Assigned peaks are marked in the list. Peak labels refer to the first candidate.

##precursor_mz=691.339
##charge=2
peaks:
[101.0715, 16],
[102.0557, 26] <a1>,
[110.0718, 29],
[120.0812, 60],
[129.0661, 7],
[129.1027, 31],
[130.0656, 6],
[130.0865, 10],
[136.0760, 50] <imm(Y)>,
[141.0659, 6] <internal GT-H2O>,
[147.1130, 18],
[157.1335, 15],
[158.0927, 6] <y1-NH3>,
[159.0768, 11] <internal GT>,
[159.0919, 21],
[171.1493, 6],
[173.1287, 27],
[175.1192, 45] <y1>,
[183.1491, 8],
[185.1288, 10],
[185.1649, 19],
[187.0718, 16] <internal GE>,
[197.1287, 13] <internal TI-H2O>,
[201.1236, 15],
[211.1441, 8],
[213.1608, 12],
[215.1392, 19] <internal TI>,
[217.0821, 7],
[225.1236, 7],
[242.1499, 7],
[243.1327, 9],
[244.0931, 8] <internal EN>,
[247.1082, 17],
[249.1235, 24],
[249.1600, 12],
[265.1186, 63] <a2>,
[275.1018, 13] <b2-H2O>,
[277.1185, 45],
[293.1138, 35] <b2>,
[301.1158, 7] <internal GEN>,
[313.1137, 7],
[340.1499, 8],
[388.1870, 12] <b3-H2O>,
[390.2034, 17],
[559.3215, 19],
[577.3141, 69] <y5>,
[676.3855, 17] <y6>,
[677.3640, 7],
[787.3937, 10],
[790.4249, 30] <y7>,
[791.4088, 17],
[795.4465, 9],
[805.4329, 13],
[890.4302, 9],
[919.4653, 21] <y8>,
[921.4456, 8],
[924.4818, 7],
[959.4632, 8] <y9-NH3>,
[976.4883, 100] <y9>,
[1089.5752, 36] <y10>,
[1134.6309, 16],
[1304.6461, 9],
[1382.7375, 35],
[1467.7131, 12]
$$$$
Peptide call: EYLGENVGTIMR, probability 90%
Monoisotopic mass: 1380.6708 Da; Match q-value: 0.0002; Protein's organism: Trypanosoma brucei; Precursor neutral mass: 1380.663 Da

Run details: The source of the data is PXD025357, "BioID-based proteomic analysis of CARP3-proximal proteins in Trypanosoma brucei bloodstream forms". The sample was sourced from Trypanosoma brucei. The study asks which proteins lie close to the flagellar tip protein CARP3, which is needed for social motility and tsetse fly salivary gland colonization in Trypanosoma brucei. Sample details: material: cells; time: bloodstream form. Digestion enzyme: trypsin. Instrument of acquisition: Q Exactive. Fragments with a clear isotope pattern were recalculated as singly charged ions.